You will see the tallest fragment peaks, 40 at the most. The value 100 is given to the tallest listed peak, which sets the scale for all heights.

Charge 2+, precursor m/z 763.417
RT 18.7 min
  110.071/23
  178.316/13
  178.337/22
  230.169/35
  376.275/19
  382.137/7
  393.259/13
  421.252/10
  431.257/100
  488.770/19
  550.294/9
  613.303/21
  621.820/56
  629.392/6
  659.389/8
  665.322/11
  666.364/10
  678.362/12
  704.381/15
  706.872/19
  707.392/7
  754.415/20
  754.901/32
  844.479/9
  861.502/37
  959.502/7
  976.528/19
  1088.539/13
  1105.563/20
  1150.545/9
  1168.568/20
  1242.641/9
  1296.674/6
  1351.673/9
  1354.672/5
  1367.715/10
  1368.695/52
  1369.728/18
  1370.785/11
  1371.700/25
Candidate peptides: {"LGIHEDSQNRK(+229.16)": 0.99}
Bond coverage: 7 of 10
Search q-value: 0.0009
Protein: Heat shock protein HSP 90-alpha (HSP90AA1, P07900)
Residues: 447-457
Stretches of unproven order: S7-R10
Peak labels:
376.275  y1
861.502  y5
431.257  y5²⁺
976.528  y6
488.770  y6²⁺
1105.563  y7
1242.641  y8
621.820  y8²⁺
678.362  y9²⁺
706.872  y10²⁺
421.252  b4
550.294  b5
665.322  b6
1150.545  b10
629.392  y3-NH3
844.479  y5-NH3
959.502  y6-NH3
1088.539  y7-NH3
613.303  y8-NH3²⁺
393.259  a4
754.415  p-H2O²⁺
754.901  p-NH3²⁺
110.071  immonium H
230.169  tag ion

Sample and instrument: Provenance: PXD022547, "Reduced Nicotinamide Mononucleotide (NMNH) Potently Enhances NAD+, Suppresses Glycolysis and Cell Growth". The material is from Homo sapiens. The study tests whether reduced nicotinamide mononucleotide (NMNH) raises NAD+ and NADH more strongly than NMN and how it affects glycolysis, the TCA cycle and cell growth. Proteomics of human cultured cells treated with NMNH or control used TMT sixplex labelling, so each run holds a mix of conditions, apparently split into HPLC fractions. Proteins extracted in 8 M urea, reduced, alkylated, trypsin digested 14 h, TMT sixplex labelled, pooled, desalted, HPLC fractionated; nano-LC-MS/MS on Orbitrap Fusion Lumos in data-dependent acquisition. Digest: trypsin. Data were collected with HCD fragmentation on Orbitrap Fusion Lumos.